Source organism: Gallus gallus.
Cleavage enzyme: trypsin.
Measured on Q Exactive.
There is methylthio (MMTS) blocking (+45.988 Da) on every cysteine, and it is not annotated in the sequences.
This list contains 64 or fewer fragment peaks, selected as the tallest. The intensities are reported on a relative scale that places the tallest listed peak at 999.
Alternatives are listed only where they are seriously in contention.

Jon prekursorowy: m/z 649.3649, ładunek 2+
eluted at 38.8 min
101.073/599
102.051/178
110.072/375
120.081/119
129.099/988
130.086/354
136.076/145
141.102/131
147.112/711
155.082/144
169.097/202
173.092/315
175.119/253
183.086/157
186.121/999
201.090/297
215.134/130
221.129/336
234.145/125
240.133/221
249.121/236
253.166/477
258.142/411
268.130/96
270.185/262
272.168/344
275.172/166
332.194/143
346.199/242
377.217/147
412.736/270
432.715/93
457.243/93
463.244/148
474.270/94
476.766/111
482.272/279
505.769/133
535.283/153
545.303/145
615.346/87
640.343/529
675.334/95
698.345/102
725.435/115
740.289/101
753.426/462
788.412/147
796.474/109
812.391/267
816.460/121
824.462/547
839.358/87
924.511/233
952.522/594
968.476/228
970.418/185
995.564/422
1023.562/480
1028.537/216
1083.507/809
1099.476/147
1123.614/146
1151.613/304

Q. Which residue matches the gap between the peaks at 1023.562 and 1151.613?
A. Gap 128.051: glutamine (Q), residue mass 128.059.

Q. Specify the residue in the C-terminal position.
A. It is lysine (K).

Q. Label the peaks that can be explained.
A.
mz,ion
147.11,y1 +K
275.17,y2 +Q
474.27,y4 +QA
545.30,y5 +A
816.46,y8 +SAL
1028.54,y10 +PD
482.27,b4
640.34,b6 +SA
753.43,b7 +L
377.22,b7++
824.46,b8 +A
412.74,b8++
952.52,b9 +Q
476.77,b9++
1023.56,b10 +A
1151.61,b11 +Q
130.09,y1-NH3
258.14,y2-NH3
457.24,y4-NH3
505.77,y10-H2O++
253.17,b2-NH3
725.44,a7
796.47,a8
995.56,a10

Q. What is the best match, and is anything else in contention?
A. LRPDSALAQAQK 99%

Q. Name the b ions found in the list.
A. b4, b6, b7, b8, b9, b10 and b11.

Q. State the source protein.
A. Mitochondrial import receptor subunit TOM70 (TOMM70, F1NNH9), residues 405 to 416.

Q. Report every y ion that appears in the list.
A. y1, y2, y4, y5, y8 and y10.

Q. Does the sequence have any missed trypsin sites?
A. No, none.